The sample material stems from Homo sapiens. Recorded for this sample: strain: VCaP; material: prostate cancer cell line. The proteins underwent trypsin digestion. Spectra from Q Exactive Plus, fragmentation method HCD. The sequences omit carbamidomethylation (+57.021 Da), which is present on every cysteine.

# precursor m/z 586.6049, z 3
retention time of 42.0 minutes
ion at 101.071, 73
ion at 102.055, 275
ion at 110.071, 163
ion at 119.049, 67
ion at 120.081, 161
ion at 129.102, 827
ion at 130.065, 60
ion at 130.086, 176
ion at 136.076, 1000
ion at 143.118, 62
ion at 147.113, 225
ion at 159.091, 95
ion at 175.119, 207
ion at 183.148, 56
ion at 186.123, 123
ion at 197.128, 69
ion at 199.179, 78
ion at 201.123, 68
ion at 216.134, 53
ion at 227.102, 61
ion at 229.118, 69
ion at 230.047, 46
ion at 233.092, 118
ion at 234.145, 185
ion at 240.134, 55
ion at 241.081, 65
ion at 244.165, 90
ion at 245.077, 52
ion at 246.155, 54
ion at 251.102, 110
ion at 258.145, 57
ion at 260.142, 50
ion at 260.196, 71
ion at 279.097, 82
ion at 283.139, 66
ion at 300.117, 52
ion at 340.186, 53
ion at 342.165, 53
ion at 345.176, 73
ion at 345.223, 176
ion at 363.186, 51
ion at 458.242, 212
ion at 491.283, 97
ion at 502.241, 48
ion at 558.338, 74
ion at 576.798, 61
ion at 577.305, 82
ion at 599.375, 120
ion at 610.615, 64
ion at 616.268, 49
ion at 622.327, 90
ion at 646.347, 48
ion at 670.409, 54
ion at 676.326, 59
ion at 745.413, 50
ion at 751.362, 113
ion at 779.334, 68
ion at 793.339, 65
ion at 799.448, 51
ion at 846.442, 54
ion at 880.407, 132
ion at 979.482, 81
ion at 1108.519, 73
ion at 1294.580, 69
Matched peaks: y1 +K (147.113) | y2 +S (234.145) | y3 +E (363.186) | y4 +K (491.283) | y5 +M (622.327) | y6 +E (751.362) | y7 +E (880.407) | y8 +V (979.482) | y9 +E (1108.519) | b2 +YD (279.097) | b6 (779.334) | y1-H2O (129.102) | y1-NH3 (130.086) | y2-H2O (216.134) | y3-H2O (345.176) | a2 (251.102) | E immonium (102.055) | Y immonium (136.076) | W immonium (159.091)
Top hit: YDGKWEVEEMKESK (firm)
Elemental formula: C77H116N18O27S | Calculated mass: 1756.7978 Da | Precursor mass error: -2.8 ppm | Intensity explained: 52% | From protein: Calnexin (CANX, P27824) | Species: Homo sapiens | Stretches of unproven order: Y1-D2, G3-W5